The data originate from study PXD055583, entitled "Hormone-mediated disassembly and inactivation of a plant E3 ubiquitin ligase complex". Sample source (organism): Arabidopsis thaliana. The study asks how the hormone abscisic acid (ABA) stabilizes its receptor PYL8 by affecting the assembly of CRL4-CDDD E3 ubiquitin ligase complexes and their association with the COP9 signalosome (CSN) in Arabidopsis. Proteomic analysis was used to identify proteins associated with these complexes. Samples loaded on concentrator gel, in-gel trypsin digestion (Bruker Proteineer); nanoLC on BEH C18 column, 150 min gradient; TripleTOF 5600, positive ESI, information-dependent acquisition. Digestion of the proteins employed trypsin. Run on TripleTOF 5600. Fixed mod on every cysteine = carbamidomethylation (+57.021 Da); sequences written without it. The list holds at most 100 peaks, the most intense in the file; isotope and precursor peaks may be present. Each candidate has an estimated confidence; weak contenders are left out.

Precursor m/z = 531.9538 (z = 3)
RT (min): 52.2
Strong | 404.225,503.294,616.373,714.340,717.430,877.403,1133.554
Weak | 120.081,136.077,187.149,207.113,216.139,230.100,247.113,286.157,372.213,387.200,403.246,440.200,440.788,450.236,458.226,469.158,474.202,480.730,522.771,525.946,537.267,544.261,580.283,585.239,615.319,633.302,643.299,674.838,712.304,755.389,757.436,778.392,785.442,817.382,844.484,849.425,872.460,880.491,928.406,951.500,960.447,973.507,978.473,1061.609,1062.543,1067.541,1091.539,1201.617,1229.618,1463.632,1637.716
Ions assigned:
m/z 404.225: y(3)
m/z 503.294: y(4)
m/z 616.373: y(5)
m/z 717.430: y(6)
m/z 880.491: y(7)
m/z 643.299: b(7)
m/z 714.340: b(8)
m/z 877.403: b(9)
m/z 1091.539: b(11)
m/z 387.200: y(3)-NH3
m/z 960.447: b(10)-H2O
m/z 480.730: b(10)-H2O 2+
m/z 537.267: b(11)-H2O 2+
m/z 525.946: p-H2O 3+
m/z 136.077: imm Y
Suggested sequence: AGDKDGVAYTLVTQR
Posterior probability: 90%
PTMs: none
Elemental formula: C68H112N20O24
Calculated monoisotopic mass: 1592.8158 Da
Precursor mass error: +14.9 ppm
Cleavages seen: 6 of 14
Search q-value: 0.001
Residues the ladder does not order: A1-V7, T13-R15